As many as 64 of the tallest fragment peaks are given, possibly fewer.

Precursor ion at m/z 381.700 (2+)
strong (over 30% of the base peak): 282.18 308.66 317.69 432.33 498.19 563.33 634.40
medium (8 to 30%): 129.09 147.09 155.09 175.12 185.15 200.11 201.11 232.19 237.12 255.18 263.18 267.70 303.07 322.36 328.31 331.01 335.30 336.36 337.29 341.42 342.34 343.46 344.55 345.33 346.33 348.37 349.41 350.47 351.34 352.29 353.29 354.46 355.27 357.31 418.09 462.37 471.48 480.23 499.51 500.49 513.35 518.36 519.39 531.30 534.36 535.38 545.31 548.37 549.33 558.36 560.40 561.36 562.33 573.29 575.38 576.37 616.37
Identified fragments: y1 (175.12) | y2 (232.19) | y3 (345.33) | y4 (432.33) | y5 (563.33) | y5++ (282.18) | y6 (634.40) | y6++ (317.69) | b2 (129.09) | b3 (200.11) | b6 (531.30)
Likeliest peptide: GAAMSLGR
Match probability: 98%
Modified residues: none
Formula: C30H55N11O10S
Bond coverage: 6 of 7
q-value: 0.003
Precursor neutral mass: 761.385 Da
Residues the ladder does not order: G1-A2

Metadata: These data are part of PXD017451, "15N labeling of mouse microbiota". Recorded for this sample: organism: Mus musculus gut microbiota; material: stool; treatment: 15N-labelled diet; mixture: labelled sample plus unlabelled day 0 reference. Proteolysis: trypsin. Instrument and fragmentation method: LTQ Orbitrap Elite, CID. Fragment tolerance: 0.5 m/z.